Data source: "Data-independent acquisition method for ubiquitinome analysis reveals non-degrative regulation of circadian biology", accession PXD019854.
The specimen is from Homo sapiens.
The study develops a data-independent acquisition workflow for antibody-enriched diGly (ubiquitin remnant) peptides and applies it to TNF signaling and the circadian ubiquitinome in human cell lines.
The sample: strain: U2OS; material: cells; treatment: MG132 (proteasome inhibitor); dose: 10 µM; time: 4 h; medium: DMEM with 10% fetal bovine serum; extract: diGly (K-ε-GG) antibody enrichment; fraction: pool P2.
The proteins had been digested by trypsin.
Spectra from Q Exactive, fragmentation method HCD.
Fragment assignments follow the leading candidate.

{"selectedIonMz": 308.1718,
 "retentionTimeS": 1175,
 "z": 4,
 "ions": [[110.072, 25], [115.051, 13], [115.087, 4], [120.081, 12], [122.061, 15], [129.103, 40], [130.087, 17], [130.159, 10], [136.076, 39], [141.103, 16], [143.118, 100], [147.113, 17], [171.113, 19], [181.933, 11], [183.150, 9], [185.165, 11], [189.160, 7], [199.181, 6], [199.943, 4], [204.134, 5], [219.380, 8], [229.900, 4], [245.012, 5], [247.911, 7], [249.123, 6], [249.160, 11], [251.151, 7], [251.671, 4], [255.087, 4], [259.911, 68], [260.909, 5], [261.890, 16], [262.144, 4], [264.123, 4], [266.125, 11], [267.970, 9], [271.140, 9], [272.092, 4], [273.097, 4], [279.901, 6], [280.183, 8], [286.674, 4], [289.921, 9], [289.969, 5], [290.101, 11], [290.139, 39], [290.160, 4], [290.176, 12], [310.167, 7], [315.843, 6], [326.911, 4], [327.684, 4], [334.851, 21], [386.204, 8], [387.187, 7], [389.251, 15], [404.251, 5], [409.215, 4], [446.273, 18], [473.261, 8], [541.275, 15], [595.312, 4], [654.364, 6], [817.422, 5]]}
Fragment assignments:
ion	m/z
y1	147.113
y4	541.275
y4^2+	271.140
y5	654.364
y5^2+	327.684
y6	817.422
y6^2+	409.215
b2	171.113
y1-H2O	129.103
y1-NH3	130.087
y3-H2O	386.204
y3-NH3	387.187
a2	143.118
immonium H	110.072
immonium Y	136.076
Best candidate: GLK[GG]YLHQEK, near certain, 99%
Chemical formula: C55H88N16O16 | Precursor error: +1.4 ppm | Cleavages seen: 5 of 8 | Protein: Lymphokine-activated killer T-cell-originated protein kinase (PBK, Q96KB5) | Taxon: Homo sapiens | Observed mass: 1228.658 Da | Order not shown by the fragments: G1-L2, H6-E8